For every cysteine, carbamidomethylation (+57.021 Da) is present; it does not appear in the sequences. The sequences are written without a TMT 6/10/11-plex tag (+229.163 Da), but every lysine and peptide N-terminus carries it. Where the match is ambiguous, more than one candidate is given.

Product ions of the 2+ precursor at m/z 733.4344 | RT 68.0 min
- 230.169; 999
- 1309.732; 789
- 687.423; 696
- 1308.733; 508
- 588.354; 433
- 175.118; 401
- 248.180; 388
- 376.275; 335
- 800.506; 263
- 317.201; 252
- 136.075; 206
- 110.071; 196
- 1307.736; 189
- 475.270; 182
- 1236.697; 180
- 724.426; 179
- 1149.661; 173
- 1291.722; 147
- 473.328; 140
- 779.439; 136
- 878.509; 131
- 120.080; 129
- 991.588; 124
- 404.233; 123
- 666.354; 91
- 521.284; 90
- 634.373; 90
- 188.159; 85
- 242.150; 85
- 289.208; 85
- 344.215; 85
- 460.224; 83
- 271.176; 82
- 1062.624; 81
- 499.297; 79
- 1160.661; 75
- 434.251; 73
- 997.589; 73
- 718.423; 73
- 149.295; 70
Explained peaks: 175.118 is y1 | 666.354 is y5 | 779.439 is y6 | 878.509 is y7 | 991.588 is y8 | 1062.624 is y9 | 1149.661 is y10 | 317.201 is b1 | 404.233 is b2 | 475.270 is b3 | 588.354 is b4 | 687.423 is b5 | 800.506 is b6 | 271.176 is y2-NH3 | 997.589 is b8-H2O | 289.208 is a1 | 724.426 is parent-H2O 2+ | 242.150 is internal-IQ | 136.075 is immonium Y | 230.169 is whole tag
Peptide: SSALVIQSYIR
Confidence: 99%
Also possible: none
Modified residues: only the fixed ones
Calculated monoisotopic mass: 1464.8503 Da
Precursor mass error: +2.7 ppm
Matched intensity: 56%
Bonds covered: 7 of 10
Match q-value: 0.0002
Neutral mass: 1464.854 Da
Stretches of unproven order: Q7-I10

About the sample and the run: Organisms in this study: Homo sapiens and Mus musculus. Sample conditions: method: TMT isobaric labelling, high pH reversed-phase fractionation, nanoLC-MS/MS DDA; fraction: fraction 3. Proteolysis was carried out with trypsin. Peptides were fragmented with HCD.